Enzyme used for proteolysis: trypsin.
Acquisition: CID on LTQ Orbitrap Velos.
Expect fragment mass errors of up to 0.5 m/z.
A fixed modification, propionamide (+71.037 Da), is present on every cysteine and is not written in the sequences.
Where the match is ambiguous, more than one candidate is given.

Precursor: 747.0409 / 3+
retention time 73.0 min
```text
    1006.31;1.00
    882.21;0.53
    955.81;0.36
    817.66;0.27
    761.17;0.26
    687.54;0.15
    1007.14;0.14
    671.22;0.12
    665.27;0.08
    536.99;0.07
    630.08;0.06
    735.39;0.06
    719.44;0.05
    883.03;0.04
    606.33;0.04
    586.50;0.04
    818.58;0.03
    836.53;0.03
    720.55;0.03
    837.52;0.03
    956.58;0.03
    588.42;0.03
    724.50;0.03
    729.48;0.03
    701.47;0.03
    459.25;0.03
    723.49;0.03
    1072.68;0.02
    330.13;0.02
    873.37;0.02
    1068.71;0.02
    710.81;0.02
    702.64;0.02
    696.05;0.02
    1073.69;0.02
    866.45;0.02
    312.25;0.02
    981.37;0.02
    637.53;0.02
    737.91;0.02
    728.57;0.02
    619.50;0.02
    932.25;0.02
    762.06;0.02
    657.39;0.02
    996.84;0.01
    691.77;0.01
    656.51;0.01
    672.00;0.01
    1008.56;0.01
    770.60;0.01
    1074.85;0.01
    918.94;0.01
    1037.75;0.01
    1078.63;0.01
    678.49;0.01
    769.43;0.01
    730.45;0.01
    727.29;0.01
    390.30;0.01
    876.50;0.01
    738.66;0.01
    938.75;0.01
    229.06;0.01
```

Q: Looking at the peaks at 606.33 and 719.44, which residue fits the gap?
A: Between the peaks lies a gap of 113.11, matching leucine or isoleucine (L/I), for which the residue mass is 113.08.

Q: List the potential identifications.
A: DITFELFDSVPVSEDERIK, firm, 99%

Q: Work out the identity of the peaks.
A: b3 = 330.13, b4-H2O = 459.25, y9++ = 536.99, y10++ = 586.50, b5 = 606.33, y11++ = 630.08, y17+++ = 671.22, y12++ = 687.54, b6-H2O = 701.47, b6 = 719.44, y13++ = 761.17, y14++ = 817.66, y15++ = 882.21, y16++ = 955.81, y17++ = 1006.31, y9 = 1072.68, y9 iso1 = 1073.69

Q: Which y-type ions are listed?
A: y9, y10, y11, y12, y13, y14, y15, y16 and y17.